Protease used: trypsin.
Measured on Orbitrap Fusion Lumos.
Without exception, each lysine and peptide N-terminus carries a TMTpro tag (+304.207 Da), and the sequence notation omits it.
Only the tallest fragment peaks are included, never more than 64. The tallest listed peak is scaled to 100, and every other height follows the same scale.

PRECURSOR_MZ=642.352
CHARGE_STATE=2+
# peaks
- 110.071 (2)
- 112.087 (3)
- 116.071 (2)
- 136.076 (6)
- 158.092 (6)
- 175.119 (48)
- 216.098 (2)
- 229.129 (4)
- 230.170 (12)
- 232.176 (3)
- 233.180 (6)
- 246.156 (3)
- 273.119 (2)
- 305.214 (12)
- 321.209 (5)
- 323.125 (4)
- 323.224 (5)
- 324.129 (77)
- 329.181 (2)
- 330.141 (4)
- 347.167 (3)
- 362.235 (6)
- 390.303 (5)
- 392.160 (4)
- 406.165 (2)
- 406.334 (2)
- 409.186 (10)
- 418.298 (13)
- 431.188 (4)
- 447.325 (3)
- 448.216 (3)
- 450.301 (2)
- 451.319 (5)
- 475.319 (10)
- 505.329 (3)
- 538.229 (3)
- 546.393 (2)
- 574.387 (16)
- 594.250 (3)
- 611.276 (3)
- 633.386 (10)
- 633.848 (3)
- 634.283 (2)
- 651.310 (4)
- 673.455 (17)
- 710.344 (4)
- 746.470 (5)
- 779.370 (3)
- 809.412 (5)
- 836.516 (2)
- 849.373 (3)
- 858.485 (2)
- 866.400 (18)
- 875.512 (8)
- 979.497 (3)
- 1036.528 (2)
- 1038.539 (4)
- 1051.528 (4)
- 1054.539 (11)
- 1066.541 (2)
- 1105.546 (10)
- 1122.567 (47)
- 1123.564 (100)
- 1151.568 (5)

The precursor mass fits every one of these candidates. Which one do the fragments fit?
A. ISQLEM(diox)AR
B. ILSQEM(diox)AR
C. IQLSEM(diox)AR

A: ISQLEM(diox)AR.

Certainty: fairly confident
Peaks accounted for: 175.119 = y1+, 246.156 = y2+, 409.186 = y3+, 538.229 = y4+, 651.310 = y5+, 779.370 = y6+, 866.400 = y7+, 418.298 = b1+, 505.329 = b2+, 633.386 = b3+, 746.470 = b4+, 875.512 = b5+, 1038.539 = b6+, 158.092 = y1-NH3+, 229.129 = y2-NH3+, 392.160 = y3-NH3+, 634.283 = y5-NH3+, 849.373 = y7-NH3+, 858.485 = b5-NH3+, 390.303 = a1+, 329.181 = internal SQL, 406.165 = internal LEM(diox), 112.087 = R-NH3 immonium, 305.214 = cleaved tag